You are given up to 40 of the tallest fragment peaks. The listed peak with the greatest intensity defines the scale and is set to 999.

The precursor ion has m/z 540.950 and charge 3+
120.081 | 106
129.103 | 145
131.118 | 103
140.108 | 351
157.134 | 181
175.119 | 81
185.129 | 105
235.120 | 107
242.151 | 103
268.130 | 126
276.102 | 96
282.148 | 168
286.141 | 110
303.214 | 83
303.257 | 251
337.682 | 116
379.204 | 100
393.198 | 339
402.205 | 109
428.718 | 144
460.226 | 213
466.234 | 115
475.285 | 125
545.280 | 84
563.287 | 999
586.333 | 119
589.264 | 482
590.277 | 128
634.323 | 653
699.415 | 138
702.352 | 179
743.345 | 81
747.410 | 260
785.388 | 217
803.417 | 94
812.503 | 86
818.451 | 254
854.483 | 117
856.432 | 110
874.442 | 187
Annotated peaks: 379.204 y3 +TMK; 466.234 y4 +S; 563.287 y5 +P; 282.148 y5++; 634.323 y6 +A; 747.410 y7 +L; 818.451 y8 +A; 276.102 b2 +M[Oxidation]Q; 460.226 b3 +K[Propionyl]; 589.264 b4 +E; 702.352 b5 +I; 402.205 b6++ +T; 874.442 b7 +A; 129.103 y1-H2O; 545.280 y5-H2O; 785.388 b6-H2O; 393.198 b6-H2O++; 856.432 b7-H2O; 428.718 b7-H2O++; 157.134 internal AL-CO; 185.129 internal AL; 268.130 internal PST-H2O; 286.141 internal PST
Candidate: M[Oxidation]QK[Propionyl]EITALAPSTMK - good, 90%
Mods: oxidation on M1 and propionylation on K3; Molecular formula: C69H121N17O23S2; Calculated mass: 1619.8263 Da; Matched intensity: 71%; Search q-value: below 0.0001; Observed mass: 1619.828 Da; Residues the ladder does not order: M1-Q2, T12-K14

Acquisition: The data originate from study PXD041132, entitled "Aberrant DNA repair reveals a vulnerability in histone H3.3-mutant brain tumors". This one is from Homo sapiens. Experimental condition: strain: U2OS; material: cells (histone gel bands from total extract). Cleavage enzyme: trypsin. Recorded with HCD fragmentation (instrument: Q Exactive HF).